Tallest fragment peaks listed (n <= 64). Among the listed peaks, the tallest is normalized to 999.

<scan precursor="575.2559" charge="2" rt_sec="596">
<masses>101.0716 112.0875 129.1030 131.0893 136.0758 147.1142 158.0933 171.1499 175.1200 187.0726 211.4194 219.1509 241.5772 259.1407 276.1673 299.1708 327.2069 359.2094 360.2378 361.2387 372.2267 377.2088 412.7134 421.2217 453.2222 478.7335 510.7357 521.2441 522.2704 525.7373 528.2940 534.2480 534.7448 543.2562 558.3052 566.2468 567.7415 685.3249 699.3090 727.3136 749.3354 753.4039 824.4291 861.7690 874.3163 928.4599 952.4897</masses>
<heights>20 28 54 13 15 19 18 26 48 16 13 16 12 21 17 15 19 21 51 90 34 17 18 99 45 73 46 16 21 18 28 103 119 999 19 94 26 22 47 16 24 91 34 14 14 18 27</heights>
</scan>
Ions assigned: y1 175.1200; y2 276.1673; y5 749.3354; y6²⁺ 453.2222; y7²⁺ 510.7357; b5 727.3136; y1-NH3 158.0933; y2-NH3 259.1407; y3-CH4SO 359.2094; y4-CH4SO 522.2704; y6-CH4SO²⁺ 421.2217; y7-CH4SO²⁺ 478.7335; p-CH4SO²⁺ 543.2562; p-H2O²⁺ 566.2468; Imm-R-NH3 112.0875; Imm-Y 136.0758
Ranking:
#1 EDRYYM(+15.99)TR 0.90
Calculated mass: 1148.4921 Da
Precursor error: +4.5 ppm
Observed mass: 1148.497 Da

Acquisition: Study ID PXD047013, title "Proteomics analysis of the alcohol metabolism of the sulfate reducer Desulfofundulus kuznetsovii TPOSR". The sample analysed here came from Desulfofundulus sp. TPOSR. Experimental condition: strain: TPOSR (DSM 110707); genome: GCF_011393055.1; material: cells; treatment: lactate (20 mM) as electron donor; time: mid-exponential phase. The proteins were cleaved with trypsin. The mass spectrometer used was Orbitrap Exploris 480, with HCD as the fragmentation method.